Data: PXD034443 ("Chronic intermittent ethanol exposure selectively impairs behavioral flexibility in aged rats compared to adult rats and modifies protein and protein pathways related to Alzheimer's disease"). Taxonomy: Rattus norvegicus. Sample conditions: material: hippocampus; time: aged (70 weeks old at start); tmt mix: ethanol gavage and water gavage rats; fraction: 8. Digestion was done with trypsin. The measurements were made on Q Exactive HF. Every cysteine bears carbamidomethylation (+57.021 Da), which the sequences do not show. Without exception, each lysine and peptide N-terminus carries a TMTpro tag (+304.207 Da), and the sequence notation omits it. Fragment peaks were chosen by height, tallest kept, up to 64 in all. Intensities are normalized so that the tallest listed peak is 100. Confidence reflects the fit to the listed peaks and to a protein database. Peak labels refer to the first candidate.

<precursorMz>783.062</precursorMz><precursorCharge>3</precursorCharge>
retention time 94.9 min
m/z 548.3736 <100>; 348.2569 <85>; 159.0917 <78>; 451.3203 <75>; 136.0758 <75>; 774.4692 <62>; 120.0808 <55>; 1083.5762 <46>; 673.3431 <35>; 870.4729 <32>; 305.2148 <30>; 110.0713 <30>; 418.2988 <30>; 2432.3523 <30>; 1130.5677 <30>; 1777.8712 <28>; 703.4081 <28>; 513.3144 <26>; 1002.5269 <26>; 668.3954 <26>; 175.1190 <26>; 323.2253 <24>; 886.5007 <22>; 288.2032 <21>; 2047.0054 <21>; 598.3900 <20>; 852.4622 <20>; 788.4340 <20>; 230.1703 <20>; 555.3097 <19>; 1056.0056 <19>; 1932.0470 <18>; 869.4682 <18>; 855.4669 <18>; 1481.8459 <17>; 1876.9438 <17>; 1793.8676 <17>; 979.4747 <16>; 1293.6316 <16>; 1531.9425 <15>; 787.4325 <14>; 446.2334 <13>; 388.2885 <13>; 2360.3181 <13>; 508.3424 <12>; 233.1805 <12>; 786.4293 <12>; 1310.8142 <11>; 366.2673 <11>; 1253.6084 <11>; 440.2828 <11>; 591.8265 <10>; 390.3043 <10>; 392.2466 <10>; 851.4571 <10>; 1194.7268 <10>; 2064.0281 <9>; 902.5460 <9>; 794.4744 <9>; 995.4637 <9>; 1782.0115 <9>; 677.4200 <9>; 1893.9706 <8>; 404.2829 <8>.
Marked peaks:
mz,ion
159.09,immonium W
136.08,immonium Y
673.34,y5
305.21,tag ion
513.31,y4
668.40,b3
175.12,y1
555.31,b2
869.47,b5
786.43,y6
392.25,b1
851.46,b5-H2O
Putative peptide: SYLNSWYEDVLCPIQR
Estimated confidence: almost certain
Modified residues: only the fixed ones
Monoisotopic mass: 2346.1639 Da
Bond coverage: 8 of 15
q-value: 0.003
Protein match: Similar to human chromosome 17 open reading frame 75 (C10h17orf75, D3ZEJ9)
Protein's organism: Rattus norvegicus